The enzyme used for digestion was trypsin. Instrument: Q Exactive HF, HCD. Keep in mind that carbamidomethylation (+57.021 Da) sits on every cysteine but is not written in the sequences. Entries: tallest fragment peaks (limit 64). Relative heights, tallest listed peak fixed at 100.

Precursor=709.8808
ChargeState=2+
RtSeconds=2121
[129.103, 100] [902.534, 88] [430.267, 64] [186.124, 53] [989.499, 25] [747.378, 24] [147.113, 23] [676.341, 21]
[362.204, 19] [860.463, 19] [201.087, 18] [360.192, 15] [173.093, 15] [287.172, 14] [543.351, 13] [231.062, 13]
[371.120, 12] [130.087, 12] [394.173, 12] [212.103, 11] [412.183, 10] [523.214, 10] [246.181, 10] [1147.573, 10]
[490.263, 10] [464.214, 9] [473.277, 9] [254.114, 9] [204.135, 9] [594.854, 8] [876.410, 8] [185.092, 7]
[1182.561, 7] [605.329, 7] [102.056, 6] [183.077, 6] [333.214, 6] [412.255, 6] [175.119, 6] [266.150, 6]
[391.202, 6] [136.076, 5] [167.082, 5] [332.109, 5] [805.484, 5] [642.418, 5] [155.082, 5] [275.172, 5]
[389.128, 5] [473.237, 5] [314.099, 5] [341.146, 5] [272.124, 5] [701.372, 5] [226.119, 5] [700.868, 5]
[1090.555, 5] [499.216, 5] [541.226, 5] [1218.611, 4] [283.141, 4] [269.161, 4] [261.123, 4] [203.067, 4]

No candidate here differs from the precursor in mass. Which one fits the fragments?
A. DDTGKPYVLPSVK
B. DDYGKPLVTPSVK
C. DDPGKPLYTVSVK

Final answer: A, DDTGKPYVLPSVK.

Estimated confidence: 99%
Peaks accounted for:
m/z 147.113: y1
m/z 246.181: y2
m/z 333.214: y3
m/z 430.267: y4
m/z 543.351: y5
m/z 642.418: y6
m/z 805.484: y7
m/z 902.534: y8
m/z 594.854: y11^2+
m/z 231.062: b2
m/z 332.109: b3
m/z 389.128: b4
m/z 876.410: b8
m/z 989.499: b9
m/z 129.103: y1-H2O
m/z 130.087: y1-NH3
m/z 412.255: y4-H2O
m/z 314.099: b3-H2O
m/z 371.120: b4-H2O
m/z 499.216: b5-H2O
m/z 203.067: a2
m/z 701.372: precursor-NH3^2+
m/z 269.161: int TGK-H2O
m/z 287.172: int TGK
m/z 360.192: int PYV
m/z 473.277: int PYVL
m/z 136.076: imm(Y)